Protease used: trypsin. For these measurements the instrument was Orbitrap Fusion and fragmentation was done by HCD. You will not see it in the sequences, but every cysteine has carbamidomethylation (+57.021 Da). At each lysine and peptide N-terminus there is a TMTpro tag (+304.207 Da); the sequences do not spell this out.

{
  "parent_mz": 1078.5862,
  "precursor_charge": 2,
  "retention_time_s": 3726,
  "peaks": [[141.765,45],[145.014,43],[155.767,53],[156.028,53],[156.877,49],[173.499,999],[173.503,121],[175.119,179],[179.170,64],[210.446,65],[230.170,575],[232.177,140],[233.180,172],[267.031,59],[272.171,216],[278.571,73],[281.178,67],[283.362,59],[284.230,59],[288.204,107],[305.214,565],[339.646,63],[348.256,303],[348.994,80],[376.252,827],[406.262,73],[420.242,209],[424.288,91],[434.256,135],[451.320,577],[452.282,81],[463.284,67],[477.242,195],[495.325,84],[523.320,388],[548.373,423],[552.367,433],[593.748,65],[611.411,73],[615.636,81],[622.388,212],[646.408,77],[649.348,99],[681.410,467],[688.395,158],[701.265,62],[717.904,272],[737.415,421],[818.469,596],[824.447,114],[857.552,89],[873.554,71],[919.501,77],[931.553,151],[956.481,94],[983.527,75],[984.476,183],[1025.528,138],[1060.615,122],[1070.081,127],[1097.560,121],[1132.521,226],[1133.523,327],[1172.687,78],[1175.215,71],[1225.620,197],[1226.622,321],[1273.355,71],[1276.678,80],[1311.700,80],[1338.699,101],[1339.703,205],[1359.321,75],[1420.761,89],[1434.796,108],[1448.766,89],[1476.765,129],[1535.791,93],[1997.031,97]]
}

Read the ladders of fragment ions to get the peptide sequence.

For precursor m/z 1078.5862 and charge 2+: neutral mass 2155.158 Da.

y series from the C-terminal end, starting value H2O + H+ (19.018):
y1 451.320: +432.302 = K(+304.21)
y2 552.367: +101.047 = T
y3 681.410: +129.043 = E
y4 818.469: +137.059 = H
y5 931.553: +113.084 = L/I
y7 1172.687: +241.134 = a mass that would fit L/I + Q
From the last y ion up to MH+: 983.48 = an unassigned stretch

The b series is read from the N-terminus and starts from a proton (1.007):
b1 376.252: +375.245 = A with the terminal +304.21
b2 523.320: +147.068 = F
b3 622.388: +99.068 = V
b4 737.415: +115.027 = D
b5 824.447: +87.032 = S
b6 984.476: +160.029 = C(+57.02)
b7 1097.560: +113.084 = L/I
b8 1225.620: +128.060 = Q
b9 1338.699: +113.079 = L/I

The spectrum matches AFVDSCLQLHETK, whose calculated mass is 2155.159 Da. The ladders do not distinguish L from I.

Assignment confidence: near certain
Annotated peaks: intact tag 305.214, a1 348.256, b1 376.252, y1 451.320, a2 495.325, b2 523.320, y2 552.367, b3 622.388, y3 681.410, b4 737.415, y4 818.469, b5 824.447, y5 931.553, a6 956.481, b6 984.476, precursor-NH3++ 1070.081, b7 1097.560, y7 1172.687, b8 1225.620, b9 1338.699